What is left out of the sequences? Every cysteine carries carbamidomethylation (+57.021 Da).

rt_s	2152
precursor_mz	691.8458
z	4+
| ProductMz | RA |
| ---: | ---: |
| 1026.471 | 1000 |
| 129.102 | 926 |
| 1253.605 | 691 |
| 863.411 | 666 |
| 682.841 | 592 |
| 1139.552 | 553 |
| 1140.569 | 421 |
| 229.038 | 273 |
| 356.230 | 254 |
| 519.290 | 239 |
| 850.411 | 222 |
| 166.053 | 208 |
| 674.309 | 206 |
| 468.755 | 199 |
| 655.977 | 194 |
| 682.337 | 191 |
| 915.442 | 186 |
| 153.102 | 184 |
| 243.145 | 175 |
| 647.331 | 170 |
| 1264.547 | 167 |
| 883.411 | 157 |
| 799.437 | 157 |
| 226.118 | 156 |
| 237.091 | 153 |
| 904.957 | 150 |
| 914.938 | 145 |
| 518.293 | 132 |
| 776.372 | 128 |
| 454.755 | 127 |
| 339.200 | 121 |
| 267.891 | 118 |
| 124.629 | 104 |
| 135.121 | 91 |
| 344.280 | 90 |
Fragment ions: {"y_1-H2O+": 129.10, "b_9++": 468.76, "b_14++": 647.33, "y_20+++": 655.98, "b_15++": 682.84, "b_8+": 799.44, "y_18++": 850.41, "y_19++": 914.94, "y_19++ M+1": 915.44}
Proposed sequence: KRSAGDALHEGGGGAEDALGPRDVEATK
Confidence in the match: 60%
Also possible: none found
Probably co-isolated: KNIYSEELRET, 2+, precursor 691.35. Ions: b_2+ 243.15, b_3+ 356.23, y_4+ 518.29, b_4+ 519.29, y_7+ 863.41, y_8+ 1026.47, y_10+ 1253.61

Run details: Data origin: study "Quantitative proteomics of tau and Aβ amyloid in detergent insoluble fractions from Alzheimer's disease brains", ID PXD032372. Sample from Homo sapiens. Sample conditions: material: frontal cortex; clinical group: Alzheimer's disease. Digest: Lys-N. Recorded with HCD fragmentation (instrument: Orbitrap Eclipse).